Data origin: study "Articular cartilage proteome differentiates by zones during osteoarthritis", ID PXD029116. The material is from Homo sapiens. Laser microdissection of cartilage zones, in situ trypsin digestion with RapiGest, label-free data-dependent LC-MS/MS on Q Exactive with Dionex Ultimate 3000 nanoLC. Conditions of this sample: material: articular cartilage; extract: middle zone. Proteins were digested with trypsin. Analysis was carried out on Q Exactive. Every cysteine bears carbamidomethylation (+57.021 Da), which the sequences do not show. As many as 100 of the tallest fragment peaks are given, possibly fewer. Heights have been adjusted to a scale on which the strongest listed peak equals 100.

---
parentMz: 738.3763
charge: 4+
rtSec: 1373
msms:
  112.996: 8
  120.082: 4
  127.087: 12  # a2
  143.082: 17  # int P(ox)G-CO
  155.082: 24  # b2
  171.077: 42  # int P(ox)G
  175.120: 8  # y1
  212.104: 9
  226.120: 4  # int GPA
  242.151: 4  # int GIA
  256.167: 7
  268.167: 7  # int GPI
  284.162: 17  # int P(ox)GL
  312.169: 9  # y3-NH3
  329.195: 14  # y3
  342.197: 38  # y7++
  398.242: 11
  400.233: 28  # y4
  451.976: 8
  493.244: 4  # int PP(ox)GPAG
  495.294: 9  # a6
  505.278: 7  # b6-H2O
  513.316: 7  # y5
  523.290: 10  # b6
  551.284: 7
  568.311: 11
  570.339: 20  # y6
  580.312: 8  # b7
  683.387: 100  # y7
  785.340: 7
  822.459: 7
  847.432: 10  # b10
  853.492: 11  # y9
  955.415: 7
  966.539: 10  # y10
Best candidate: GPTGPIGPP(ox)GPAGQP(ox)GDKGEGGAP(ox)GLP(ox)GIAGPR
Conf.: 35%
Competing matches: -